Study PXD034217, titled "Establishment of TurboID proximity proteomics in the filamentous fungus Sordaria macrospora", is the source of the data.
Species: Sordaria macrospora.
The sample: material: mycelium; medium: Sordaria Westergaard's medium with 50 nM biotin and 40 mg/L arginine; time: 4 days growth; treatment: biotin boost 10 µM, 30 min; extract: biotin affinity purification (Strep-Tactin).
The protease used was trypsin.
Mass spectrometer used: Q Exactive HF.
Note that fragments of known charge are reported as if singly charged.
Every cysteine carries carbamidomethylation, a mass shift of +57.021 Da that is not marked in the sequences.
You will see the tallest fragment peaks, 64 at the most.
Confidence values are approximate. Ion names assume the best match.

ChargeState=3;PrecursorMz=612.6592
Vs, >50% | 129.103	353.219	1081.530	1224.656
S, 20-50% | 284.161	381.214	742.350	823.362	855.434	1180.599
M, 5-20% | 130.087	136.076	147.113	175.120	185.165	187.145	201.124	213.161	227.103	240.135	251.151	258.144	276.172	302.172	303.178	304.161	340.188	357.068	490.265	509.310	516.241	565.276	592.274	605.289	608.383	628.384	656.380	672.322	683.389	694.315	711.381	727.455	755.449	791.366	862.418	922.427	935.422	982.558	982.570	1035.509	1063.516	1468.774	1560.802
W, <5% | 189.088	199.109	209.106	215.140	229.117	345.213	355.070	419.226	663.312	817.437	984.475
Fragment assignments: {"y(10)": 1081.53, "y(1)-H2O": 129.10, "y(7)": 742.35, "y(11)": 1180.60, "internal GD[Dehydrated]II": 381.21, "y(8)": 855.43, "y(6)": 605.29, "a(6)": 628.38, "b(6)": 656.38, "b(7)": 755.45, "y(1)": 147.11, "y(5)": 490.27, "b(2)": 276.17, "y(10)-H2O": 1063.52, "a(7)": 727.46, "y(1)-NH3": 130.09, "internal PELHD": 592.27, "internal PEL": 340.19, "y(2)-NH3": 258.14, "y(15)": 1560.80, "internal PELHDA": 663.31, "y(9)": 984.48, "y(4)": 419.23}
Sequence: FKGD[Dehydrated]IIVPELHDASGQK
Chance of being right: 85%
Close rivals: none of these (15%)
Mods: dehydration on D4
Chemical formula: C83H130N22O25
Calculated mass: 1834.9577 Da
Error: -1.1 ppm
Bond coverage: 10 of 16
Observed mass: 1834.956 Da